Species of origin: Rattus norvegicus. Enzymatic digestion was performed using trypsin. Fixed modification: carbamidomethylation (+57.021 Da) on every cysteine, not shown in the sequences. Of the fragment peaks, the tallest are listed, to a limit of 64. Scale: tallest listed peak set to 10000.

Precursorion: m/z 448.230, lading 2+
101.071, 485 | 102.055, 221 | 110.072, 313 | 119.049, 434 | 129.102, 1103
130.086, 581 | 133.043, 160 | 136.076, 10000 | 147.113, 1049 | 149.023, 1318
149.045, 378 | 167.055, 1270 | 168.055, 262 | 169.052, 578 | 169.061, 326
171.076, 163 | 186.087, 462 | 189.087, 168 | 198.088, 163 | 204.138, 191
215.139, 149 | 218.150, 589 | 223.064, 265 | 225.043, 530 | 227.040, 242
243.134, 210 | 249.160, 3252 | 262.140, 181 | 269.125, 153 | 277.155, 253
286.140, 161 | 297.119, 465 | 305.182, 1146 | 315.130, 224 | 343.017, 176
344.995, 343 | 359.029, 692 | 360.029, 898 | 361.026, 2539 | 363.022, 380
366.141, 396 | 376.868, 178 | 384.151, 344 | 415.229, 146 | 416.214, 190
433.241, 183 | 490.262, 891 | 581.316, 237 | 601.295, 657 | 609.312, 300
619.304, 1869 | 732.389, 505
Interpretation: YIEGQSAK (99%)
Modified residues: none
Molecular formula: C39H62N10O14
Theoretical neutral mass: 894.4447 Da
Order not shown by the fragments: none
Interpreted peaks:
| m/z | ion |
|---|---|
| 147.113 | y1 |
| 218.150 | y2 |
| 305.182 | y3 |
| 433.241 | y4 |
| 490.262 | y5 |
| 619.304 | y6 |
| 732.389 | y7 |
| 277.155 | b2 |
| 129.102 | y1-18 |
| 130.086 | y1-17 |
| 415.229 | y4-18 |
| 416.214 | y4-17 |
| 601.295 | y6-18 |
| 249.160 | a2 |
| 186.087 | internal GQ |
| 215.139 | internal IE-28 |
| 243.134 | internal IE |
| 297.119 | internal EGQ-18 |
| 315.130 | internal EGQ |
| 101.071 | Q immonium |
| 102.055 | E immonium |
| 136.076 | Y immonium |